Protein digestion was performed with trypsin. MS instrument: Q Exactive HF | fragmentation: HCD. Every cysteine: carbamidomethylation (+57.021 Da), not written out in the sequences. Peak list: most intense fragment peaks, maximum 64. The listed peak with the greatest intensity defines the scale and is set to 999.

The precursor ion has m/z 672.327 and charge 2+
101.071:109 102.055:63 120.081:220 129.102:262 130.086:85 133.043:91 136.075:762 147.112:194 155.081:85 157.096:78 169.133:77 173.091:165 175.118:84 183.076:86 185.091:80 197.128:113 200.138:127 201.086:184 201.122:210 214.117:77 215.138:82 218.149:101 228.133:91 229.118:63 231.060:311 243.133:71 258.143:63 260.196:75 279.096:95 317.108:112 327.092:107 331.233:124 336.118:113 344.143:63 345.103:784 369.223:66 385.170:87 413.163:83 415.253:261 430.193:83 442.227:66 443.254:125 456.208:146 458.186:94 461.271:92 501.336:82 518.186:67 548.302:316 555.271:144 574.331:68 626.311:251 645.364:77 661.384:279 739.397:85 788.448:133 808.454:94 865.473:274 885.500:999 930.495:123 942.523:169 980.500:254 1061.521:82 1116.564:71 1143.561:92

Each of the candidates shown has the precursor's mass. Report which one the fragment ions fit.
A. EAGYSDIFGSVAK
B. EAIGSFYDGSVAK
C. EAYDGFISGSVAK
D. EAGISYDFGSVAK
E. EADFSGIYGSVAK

Option: C; peptide: EAYDGFISGSVAK. Per candidate, the matched b and y ions number 5 for A, 5 for B, 10 for C, 5 for D and 5 for E.

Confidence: near certain
Identified fragments: a1 at 102.055 | Imm-F at 120.081 | y1-H2O at 129.102 | y1-NH3 at 130.086 | Imm-Y at 136.075 | y1 at 147.112 | a2 at 173.091 | b2-H2O at 183.076 | y2-H2O at 200.138 | b2 at 201.086 | y2-NH3 at 201.122 | y2 at 218.149 | int. ISG at 258.143 | int. YDG at 336.118 | y5 at 461.271 | b5-H2O at 518.186 | y6 at 548.302 | y7 at 661.384 | y8 at 808.454 | y9 at 865.473 | y10 at 980.500 | y11 at 1143.561